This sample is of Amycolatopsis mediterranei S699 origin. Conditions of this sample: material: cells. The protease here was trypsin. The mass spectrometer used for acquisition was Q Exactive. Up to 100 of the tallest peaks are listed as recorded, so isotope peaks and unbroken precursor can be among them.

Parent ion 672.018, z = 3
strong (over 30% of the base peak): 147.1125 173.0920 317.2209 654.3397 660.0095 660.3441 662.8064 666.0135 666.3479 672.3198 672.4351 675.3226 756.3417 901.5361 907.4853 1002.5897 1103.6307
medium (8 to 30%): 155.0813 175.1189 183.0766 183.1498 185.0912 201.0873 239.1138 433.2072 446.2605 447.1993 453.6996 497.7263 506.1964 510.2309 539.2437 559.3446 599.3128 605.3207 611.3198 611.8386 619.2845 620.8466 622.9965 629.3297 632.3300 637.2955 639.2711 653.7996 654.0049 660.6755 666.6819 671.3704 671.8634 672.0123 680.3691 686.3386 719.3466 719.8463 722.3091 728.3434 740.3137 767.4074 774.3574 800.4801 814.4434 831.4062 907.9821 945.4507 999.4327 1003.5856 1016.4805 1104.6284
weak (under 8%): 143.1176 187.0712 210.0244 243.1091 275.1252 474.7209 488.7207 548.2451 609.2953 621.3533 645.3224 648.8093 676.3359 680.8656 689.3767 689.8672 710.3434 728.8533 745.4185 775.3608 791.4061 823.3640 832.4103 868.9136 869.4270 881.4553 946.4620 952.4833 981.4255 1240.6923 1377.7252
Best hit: EAGEHIHHTTTQLIEGLK
Assignment confidence: 99%
Lower-ranked matches: none in contention
Modifications: none
Molecular formula: C87H140N26O29
Matched intensity: 57%
Backbone bonds with an ion: 12 of 17
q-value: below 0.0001
Protein: Triosephosphate isomerase (tpiA, A0A9R0U818)
Position in protein: 140-157
Organism: Amycolatopsis mediterranei
Measured neutral mass: 2013.032 Da
Stretches of unproven order: E1-A2, G3-E4, H5-I6, Q12-L13, G16-L17
Fragment annotation: [(147.1125, "y1"), (173.0920, "a2"), (183.0766, "b2-H2O"), (187.0712, "internal GE"), (201.0873, "b2"), (239.1138, "internal HT"), (275.1252, "internal HH"), (317.2209, "y3"), (446.2605, "y4"), (447.1993, "b8-H2O++"), (497.7263, "b9-H2O++"), (506.1964, "b5-H2O"), (548.2451, "b10-H2O++"), (559.3446, "y5"), (605.3207, "y16+++"), (609.2953, "a6"), (611.8386, "y11-H2O++"), (619.2845, "b6-H2O"), (620.8466, "y11++"), (621.3533, "y11++ isotope"), (637.2955, "b6"), (662.8064, "b12-H2O++"), (666.0135, "precursor-H2O+++"), (666.3479, "precursor-H2O+++ isotope"), (666.6819, "precursor-H2O+++ 2nd isotope"), (672.0123, "precursor+++"), (680.3691, "y12-H2O++"), (680.8656, "y12-H2O++ isotope"), (689.3767, "y12++"), (719.3466, "b13-H2O++"), (719.8463, "b13-NH3++"), (728.3434, "b13++"), (756.3417, "b7-H2O"), (774.3574, "b7"), (775.3608, "b7 isotope"), (800.4801, "y7"), (814.4434, "y14++"), (868.9136, "b16-H2O++"), (869.4270, "b16-NH3++"), (901.5361, "y8"), (907.4853, "y16++"), (907.9821, "y16++ isotope"), (1002.5897, "y9"), (1003.5856, "y9 isotope"), (1103.6307, "y10"), (1104.6284, "y10 isotope"), (1240.6923, "y11"), (1377.7252, "y12")]